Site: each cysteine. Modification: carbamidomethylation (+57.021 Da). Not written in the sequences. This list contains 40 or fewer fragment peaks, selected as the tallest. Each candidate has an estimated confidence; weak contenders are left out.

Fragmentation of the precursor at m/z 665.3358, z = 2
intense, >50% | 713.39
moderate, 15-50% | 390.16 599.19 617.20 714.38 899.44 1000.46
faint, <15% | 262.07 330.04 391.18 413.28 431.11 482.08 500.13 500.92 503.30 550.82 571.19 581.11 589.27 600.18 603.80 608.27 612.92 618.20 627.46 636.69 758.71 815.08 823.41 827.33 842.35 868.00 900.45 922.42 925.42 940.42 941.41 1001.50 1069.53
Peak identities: y2 at 262.07, y3 at 390.16, y4 at 503.30, y6 at 713.39, y7 at 842.35, y8 at 899.44, y9 at 1000.46, b3 at 330.04, b4 at 431.11, b6 at 617.20, b8 at 827.33, b9 at 940.42, b11++ at 612.92, b6-H2O at 599.19, b9-H2O at 922.42, a6 at 589.27, y3 iso1 at 391.18, b6 iso1 at 618.20, y6 iso1 at 714.38, y8 iso1 at 900.45, b9 iso1 at 941.41, y9 iso1 at 1001.50
Candidate: DDVTGEPLIQRS (firm)
Modified residues: none | Theoretical neutral mass: 1328.6572 Da | Bonds covered: 8 of 11 | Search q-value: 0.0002 | Source protein: Adenylate kinase (adk1, P33075) | Species: Schizosaccharomyces pombe

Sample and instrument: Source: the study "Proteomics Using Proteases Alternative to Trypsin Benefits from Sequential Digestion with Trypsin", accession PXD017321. The sample material stems from Schizosaccharomyces pombe OY26. Experimental condition: strain: oy26; material: whole cell lysate; extract: in-gel digest with AspN. Proteins were cut into peptides with Asp-N. Data were collected with CID fragmentation on LTQ Orbitrap Elite. Fragment tolerance: 0.5 m/z.